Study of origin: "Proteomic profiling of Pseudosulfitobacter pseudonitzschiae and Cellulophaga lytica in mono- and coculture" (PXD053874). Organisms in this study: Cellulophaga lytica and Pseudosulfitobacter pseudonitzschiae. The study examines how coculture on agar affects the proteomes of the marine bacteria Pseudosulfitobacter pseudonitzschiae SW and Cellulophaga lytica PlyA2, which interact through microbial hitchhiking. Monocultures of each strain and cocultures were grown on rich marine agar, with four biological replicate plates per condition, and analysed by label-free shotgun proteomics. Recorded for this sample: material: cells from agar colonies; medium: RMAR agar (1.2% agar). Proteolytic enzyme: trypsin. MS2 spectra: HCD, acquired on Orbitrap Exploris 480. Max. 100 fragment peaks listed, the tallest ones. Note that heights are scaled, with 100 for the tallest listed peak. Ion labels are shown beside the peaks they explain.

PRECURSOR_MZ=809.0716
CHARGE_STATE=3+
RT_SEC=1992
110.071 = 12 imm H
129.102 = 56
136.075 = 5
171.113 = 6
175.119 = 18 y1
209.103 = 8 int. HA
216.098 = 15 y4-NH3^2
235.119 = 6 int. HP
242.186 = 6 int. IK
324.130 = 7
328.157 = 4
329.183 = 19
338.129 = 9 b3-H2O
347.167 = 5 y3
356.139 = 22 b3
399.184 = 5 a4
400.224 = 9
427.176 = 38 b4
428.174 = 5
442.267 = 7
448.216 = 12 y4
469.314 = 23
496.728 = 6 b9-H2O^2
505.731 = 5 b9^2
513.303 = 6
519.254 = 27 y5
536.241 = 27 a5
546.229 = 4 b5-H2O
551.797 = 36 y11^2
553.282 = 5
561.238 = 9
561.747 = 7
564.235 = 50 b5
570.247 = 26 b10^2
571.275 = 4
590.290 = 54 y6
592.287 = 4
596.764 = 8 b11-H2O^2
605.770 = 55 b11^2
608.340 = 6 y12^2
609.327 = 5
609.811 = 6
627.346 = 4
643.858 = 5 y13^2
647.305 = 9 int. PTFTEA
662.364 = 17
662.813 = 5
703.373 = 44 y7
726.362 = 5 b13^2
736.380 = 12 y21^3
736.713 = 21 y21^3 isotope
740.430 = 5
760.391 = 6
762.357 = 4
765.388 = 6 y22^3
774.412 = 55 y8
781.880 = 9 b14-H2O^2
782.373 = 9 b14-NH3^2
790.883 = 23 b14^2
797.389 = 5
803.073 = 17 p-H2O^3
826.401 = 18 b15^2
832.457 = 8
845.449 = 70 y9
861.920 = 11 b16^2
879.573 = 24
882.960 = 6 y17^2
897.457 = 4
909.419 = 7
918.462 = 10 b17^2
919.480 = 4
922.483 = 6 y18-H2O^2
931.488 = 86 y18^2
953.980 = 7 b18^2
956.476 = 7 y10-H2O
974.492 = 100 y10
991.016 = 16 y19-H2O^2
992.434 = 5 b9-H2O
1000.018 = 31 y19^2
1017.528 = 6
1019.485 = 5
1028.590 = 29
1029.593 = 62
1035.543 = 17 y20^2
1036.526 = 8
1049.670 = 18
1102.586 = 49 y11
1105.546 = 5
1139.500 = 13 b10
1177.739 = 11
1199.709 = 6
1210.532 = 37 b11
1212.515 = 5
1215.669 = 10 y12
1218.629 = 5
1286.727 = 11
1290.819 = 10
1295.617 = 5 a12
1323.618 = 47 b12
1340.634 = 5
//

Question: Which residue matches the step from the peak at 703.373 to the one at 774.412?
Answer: The spacing comes out at 71.039. That corresponds to alanine (A), residue mass 71.037.

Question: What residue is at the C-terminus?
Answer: That is arginine (R).

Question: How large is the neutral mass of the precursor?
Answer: 2424.193 Da. Working: subtract the proton mass 1.00728 from the m/z, then multiply by 3.

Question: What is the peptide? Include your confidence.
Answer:
* MSHAHPTFTEAIKEAALAATGDR - 99%
Another precursor seems to contribute: SQILQGIPSLLPPKK, 2+, precursor 810.00. Ions: 329.183 -> b3, 442.267 -> b4, 469.314 -> y4, 627.346 -> b6, 740.430 -> b7, 879.573 -> y8, 1049.670 -> y10, 1177.739 -> y11, 1290.819 -> y12